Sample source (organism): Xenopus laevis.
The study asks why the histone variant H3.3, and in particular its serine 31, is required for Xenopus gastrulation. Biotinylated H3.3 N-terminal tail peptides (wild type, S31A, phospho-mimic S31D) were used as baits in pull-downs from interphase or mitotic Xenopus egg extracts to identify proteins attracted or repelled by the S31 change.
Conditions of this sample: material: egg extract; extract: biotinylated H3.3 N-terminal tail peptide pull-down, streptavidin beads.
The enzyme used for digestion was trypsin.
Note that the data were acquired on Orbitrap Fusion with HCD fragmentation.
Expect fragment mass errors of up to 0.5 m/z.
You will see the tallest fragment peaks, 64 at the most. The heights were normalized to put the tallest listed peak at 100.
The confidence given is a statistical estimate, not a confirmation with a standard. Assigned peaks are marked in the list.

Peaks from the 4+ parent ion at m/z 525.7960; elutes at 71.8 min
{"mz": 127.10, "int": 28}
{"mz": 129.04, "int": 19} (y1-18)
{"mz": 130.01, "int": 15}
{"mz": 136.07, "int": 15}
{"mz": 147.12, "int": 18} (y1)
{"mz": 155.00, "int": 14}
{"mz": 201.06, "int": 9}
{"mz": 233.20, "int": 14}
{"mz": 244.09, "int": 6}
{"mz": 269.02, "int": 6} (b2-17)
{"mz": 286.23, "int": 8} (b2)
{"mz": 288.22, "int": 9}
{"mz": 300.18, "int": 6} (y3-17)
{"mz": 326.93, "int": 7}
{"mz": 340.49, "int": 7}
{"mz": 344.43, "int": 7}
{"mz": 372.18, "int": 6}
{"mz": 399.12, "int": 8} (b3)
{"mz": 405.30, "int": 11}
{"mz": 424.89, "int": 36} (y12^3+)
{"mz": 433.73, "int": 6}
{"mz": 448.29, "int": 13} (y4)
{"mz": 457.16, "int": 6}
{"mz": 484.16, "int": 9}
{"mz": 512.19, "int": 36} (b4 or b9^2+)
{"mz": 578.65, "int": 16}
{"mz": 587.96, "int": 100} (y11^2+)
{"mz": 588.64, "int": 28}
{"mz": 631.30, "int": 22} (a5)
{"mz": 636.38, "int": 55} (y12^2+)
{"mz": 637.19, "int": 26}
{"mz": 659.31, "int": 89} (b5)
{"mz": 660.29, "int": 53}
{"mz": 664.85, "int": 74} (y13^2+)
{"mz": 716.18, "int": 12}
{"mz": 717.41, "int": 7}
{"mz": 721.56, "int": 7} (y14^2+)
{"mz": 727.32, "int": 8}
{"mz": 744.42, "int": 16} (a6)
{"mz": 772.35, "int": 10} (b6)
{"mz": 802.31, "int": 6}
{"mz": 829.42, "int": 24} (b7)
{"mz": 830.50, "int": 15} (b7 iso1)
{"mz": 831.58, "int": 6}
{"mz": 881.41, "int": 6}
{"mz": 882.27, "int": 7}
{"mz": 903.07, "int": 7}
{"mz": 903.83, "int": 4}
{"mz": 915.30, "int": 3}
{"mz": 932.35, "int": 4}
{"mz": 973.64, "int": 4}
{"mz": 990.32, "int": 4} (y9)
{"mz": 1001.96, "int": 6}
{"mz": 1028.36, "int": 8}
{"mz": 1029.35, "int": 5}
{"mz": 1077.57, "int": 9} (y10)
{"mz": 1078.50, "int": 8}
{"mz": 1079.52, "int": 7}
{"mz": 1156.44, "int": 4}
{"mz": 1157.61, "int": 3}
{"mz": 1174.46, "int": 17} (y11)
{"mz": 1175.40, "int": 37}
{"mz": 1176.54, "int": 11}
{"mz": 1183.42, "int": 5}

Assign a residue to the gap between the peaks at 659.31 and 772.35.
The spacing comes out at 113.04. That corresponds to leucine or isoleucine (L/I), residue mass 113.08.

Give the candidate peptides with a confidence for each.
ERIIFIGPPSSAIRDMGIK
Match confidence: 0.98
Other contenders: none close

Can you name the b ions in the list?
b2, b3, b5, b6 and b7.

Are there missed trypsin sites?
No cut occurred after R2 and R14, so the count is 2.